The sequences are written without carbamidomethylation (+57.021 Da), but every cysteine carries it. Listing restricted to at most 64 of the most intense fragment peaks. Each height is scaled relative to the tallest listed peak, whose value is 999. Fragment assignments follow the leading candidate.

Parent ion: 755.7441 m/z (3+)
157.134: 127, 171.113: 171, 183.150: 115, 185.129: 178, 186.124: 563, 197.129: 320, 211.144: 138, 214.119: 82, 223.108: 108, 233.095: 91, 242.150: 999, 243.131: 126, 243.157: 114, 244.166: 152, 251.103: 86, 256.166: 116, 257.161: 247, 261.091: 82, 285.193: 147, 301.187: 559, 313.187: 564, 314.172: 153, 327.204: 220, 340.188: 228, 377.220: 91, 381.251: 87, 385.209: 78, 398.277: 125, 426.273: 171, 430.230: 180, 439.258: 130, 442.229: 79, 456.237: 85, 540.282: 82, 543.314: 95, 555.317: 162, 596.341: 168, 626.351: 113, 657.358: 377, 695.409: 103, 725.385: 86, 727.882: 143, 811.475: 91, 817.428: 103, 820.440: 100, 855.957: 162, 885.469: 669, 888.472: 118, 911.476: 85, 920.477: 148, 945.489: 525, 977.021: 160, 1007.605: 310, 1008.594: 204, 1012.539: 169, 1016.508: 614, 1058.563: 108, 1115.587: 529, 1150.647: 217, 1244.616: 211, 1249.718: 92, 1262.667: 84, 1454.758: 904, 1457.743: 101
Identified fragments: y(2) +PK 244.17 | y(3) +G 301.19 | y(4) +E 430.23 | y(5) +L 543.31 | y(6) +N 657.36 | y(8) +EV 885.47 | y(9) +M 1016.51 | y(10) +V 1115.59 | y(11) +E 1244.62 | y(13) +PL 1454.76 | y(13)^2+ 727.88 | y(15)^2+ +GK 820.44 | y(16)^2+ +A 855.96 | y(17)^2+ +E 920.48 | y(18)^2+ +L 977.02 | y(19)^2+ +A 1012.54 | b(3) +AAV 242.15 | b(4) +A 313.19 | b(5) +L 426.27 | b(6) +E 555.32 | b(7) +A 626.35 | b(9) +GK 811.48 | b(12) +PLE 1150.65 | b(13) +V 1249.72 | y(17)-H2O^2+ 911.48 | a(4) 285.19 | a(5) 398.28 | int(AL-CO) 157.13 | int(AV) 171.11 | int(PL-CO) 183.15 | int(AL) 185.13 | int(GK) 186.12 | int(PL) 211.14 | int(VN) 214.12 | int(ME-CO) 233.10 | int(AGK) 257.16 | int(ME) 261.09 | int(ALE) 314.17 | int(VNL) 327.20 | int(PLE) 340.19 | int(ALEA) 385.21 | int(PLEV) 439.26
First choice: AAVALEAGKPLEVMEVNLEGPK (confidence 0.99)
PTMs: none
Chemical formula: C100H169N25O32S
Theoretical neutral mass: 2264.2086 Da
Mass error: +0.8 ppm
Bonds covered: 15 of 21
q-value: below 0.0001
Neutral mass: 2264.210 Da
Order not shown by the fragments: A1-V3, G8-K9, P10-L11, E15-V16, P21-K22

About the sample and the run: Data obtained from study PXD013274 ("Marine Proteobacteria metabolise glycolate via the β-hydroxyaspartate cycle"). Species of origin: Paracoccus denitrificans PD1222. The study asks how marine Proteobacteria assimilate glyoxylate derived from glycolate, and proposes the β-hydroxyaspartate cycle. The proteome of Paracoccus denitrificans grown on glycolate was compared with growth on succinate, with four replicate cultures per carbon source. Sample conditions: strain: PD1222; material: cells; time: mid-exponential phase; extract: SDS lysate, tryptic peptides (SP3). Protein digestion was performed with trypsin. Instrument used: Q Exactive.